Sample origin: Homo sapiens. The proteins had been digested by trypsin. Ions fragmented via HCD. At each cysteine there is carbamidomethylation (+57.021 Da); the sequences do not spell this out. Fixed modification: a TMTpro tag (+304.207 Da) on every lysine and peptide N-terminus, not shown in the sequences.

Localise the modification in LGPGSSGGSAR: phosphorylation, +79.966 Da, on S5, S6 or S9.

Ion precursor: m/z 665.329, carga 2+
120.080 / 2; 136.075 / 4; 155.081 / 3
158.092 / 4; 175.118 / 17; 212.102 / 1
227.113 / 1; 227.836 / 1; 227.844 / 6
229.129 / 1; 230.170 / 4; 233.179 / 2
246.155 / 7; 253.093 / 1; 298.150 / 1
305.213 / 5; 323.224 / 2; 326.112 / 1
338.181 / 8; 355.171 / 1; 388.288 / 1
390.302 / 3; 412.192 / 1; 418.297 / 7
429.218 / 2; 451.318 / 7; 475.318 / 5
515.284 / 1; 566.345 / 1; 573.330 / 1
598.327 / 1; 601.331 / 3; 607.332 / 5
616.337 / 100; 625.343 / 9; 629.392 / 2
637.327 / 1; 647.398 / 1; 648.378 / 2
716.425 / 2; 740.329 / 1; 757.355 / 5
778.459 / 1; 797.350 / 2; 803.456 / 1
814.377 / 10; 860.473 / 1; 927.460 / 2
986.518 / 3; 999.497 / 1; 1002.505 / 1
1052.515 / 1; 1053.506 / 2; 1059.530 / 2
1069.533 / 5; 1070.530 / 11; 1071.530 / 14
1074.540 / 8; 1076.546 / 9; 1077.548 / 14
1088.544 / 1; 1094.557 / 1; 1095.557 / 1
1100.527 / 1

The site that agrees with b6 at 803.456 and b7 at 860.473 is S9 and not S6. There is a fit between b5 at 716.425, b6 at 803.456 and b7 at 860.473 and S9, and none between b5 at 716.425, b6 at 803.456 and b7 at 860.473 and S5. The answer is S9, corresponding to LGPGSSGGS[Phospho]AR.

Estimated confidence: 0.95
Peak labels: GP internal = 155.081, y1-NH3 = 158.092, y1 = 175.118, GPG internal = 212.102, y2-NH3 = 229.129, y2 = 246.155, whole tag = 305.213, a1 = 390.302, b1 = 418.297, y5-H3PO4 = 429.218, b2 = 475.318, p-H3PO4++ = 616.337, b4 = 629.392, b5 = 716.425, y9-H3PO4 = 757.355, b6 = 803.456, y10-H3PO4 = 814.377, b7 = 860.473, b9-H3PO4 = 986.518